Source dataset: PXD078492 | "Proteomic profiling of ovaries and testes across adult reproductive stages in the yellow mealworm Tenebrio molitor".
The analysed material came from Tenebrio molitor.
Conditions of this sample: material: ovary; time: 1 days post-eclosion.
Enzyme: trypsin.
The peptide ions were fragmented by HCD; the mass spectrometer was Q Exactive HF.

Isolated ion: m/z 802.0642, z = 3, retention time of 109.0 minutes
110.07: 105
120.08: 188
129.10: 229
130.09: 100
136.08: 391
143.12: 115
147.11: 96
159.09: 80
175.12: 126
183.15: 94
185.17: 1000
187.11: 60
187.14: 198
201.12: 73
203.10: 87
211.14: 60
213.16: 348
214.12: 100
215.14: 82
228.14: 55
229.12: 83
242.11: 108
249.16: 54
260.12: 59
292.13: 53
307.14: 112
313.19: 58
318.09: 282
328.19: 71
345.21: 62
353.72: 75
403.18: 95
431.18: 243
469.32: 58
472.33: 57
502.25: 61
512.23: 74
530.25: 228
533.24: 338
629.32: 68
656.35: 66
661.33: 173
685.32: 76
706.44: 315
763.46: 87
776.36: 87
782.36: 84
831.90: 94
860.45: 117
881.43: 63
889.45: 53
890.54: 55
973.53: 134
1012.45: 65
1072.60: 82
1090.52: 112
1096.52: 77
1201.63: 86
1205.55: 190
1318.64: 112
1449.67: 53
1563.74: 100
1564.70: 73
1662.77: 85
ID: LVSDDLVVNMIDSNLDKPEC[Carbamidomethyl]K
Match confidence: 99%
Chemical formula: C101H170N26O37S2 | Theoretical neutral mass: 2403.1662 Da | Precursor mass error: +1.9 ppm | Intensity explained: 58% | Bond coverage: 16 of 20 | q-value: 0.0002 | Source protein: Adenylate kinase (Ak2, A0A8J6HLA2) | Protein's organism: Tenebrio molitor | Neutral mass: 2403.171 Da
Matched peaks:
110.07: 105 = n/a
120.08: 188 = n/a
129.10: 229 = y1-H2O
130.09: 100 = y1-NH3
136.08: 391 = n/a
143.12: 115 = n/a
147.11: 96 = y1
159.09: 80 = n/a
175.12: 126 = n/a
183.15: 94 = n/a
185.17: 1000 = a2
187.11: 60 = n/a
187.14: 198 = n/a
201.12: 73 = internal-DL-CO
203.10: 87 = n/a
211.14: 60 = n/a
213.16: 348 = b2
214.12: 100 = internal-VN
215.14: 82 = n/a
228.14: 55 = internal-NL
229.12: 83 = internal-DL
242.11: 108 = n/a
249.16: 54 = n/a
260.12: 59 = n/a
292.13: 53 = n/a
307.14: 112 = y2
313.19: 58 = internal-VVN
318.09: 282 = internal-SDD
328.19: 71 = internal-DLV
345.21: 62 = n/a
353.72: 75 = n/a
403.18: 95 = n/a
431.18: 243 = internal-SDDL
469.32: 58 = n/a
472.33: 57 = n/a
502.25: 61 = y8^2
512.23: 74 = b5-H2O
530.25: 228 = b5
533.24: 338 = y4
629.32: 68 = n/a
656.35: 66 = n/a
661.33: 173 = y5
685.32: 76 = n/a
706.44: 315 = n/a
763.46: 87 = n/a
776.36: 87 = y6
782.36: 84 = y13^2
831.90: 94 = y14^2
860.45: 117 = n/a
881.43: 63 = y15^2
889.45: 53 = y7
890.54: 55 = n/a
973.53: 134 = n/a
1012.45: 65 = n/a
1072.60: 82 = n/a
1090.52: 112 = y9
1096.52: 77 = y19^2
1201.63: 86 = n/a
1205.55: 190 = y10
1318.64: 112 = y11
1449.67: 53 = y12
1563.74: 100 = y13
1564.70: 73 = n/a
1662.77: 85 = y14